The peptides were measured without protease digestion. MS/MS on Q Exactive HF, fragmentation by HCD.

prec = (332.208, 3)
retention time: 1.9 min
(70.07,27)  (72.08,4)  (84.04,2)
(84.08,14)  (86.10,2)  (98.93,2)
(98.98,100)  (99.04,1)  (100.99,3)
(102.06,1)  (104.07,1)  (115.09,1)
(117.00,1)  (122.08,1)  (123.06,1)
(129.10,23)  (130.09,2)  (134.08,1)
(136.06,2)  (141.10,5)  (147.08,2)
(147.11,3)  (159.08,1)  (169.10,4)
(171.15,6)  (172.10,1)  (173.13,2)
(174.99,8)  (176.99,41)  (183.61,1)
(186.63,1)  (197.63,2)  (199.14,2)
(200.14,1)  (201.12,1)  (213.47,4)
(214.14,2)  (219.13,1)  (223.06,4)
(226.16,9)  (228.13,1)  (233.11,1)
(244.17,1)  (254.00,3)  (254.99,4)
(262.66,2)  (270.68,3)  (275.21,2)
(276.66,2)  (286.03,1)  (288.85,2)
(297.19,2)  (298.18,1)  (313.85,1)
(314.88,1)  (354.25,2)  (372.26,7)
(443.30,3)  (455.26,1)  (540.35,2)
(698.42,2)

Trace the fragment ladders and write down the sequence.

Neutral mass 993.602 Da (precursor m/z 332.208, 3+).

Series: y; read from: C-terminus; start: water plus a proton (19.018):
y1 147.11: +128.09 = K
y2 275.21: +128.10 = K
y3 372.26: +97.05 = P
y4 443.30: +71.04 = A
y5 540.35: +97.05 = P
y7 698.42: +158.07 = a gap that fits A + S, or G + T (order open)
MH+ exceeds the last y ion by 296.19, corresponding to a stretch that the mass alone does not identify

Start at 1.007 (a proton) and follow the b series from the N-terminus:
b2 169.10: +168.09 = a gap that fits A + P (order open)
b3 297.19: +128.09 = K
b5 455.26: +158.07 = a gap that fits A + S, or G + T (order open)

From these steps alone: <gap 168.09>K<gap 158.07>PAPKK.

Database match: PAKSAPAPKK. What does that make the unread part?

The gap of 168.09 is PA, calculated 168.090.
The gap of 158.07 is SA, calculated 158.069.
Whole peptide: calculated 993.597 Da, measured 993.602.

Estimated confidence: secure, 99%
Labelled peaks:
- imm P, 70.07
- imm K-17, 84.08
- y1-18, 129.10
- y1-17, 130.09
- a2, 141.10
- y1, 147.11
- b2, 169.10
- b4-18^2, 183.61
- y3^2, 186.63
- b5-18^2, 219.13
- b5^2, 228.13
- y5^2, 270.68
- y2, 275.21
- b6^2, 276.66
- b3, 297.19
- y3-18, 354.25
- y3, 372.26
- y4, 443.30
- b5, 455.26
- y5, 540.35
- y7, 698.42